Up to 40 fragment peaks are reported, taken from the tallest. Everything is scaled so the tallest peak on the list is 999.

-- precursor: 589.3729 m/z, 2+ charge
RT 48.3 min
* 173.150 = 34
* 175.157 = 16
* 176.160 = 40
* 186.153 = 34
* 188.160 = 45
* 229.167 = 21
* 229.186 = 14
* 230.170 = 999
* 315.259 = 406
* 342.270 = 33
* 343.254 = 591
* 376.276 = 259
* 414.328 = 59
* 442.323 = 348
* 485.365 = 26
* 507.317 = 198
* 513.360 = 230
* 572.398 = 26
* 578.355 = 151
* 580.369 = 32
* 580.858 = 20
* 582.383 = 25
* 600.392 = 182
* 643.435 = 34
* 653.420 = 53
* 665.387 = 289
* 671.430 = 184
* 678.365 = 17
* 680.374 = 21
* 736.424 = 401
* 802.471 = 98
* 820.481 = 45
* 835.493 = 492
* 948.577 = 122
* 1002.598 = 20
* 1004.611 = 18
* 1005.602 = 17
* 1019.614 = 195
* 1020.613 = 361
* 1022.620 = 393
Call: (+229.16)-IVASAMK(+229.16)
Match probability: 0.99
Runners-up: -
Modifications: a TMT 6/10/11-plex tag on the N-terminus and a TMT 6/10/11-plex tag on K7 | Calculated monoisotopic mass: 1176.7306 Da | Explained intensity: 78% | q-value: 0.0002 | Observed mass: 1176.731 Da | Order not fixed by the main ion series: none
Labelled peaks: [(376.276, "y1"), (507.317, "y2"), (578.355, "y3"), (665.387, "y4"), (736.424, "y5"), (835.493, "y6"), (343.254, "b1"), (442.323, "b2"), (513.360, "b3"), (600.392, "b4"), (671.430, "b5"), (802.471, "b6"), (582.383, "b4-H2O"), (653.420, "b5-H2O"), (315.259, "a1"), (414.328, "a2"), (485.365, "a3"), (572.398, "a4"), (643.435, "a5"), (580.369, "p-H2O^2+"), (580.858, "p-NH3^2+"), (230.170, "intact tag")]

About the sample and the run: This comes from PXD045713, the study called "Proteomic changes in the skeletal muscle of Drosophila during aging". Organism(s): Drosophila melanogaster. The sample: run type: fraction series; strain: w1118; material: thorax (skeletal muscle), male; mixed conditions: age 1 week and 8 weeks; fraction: 11. Proteolysis was carried out with trypsin. These are HCD spectra acquired on Orbitrap Fusion.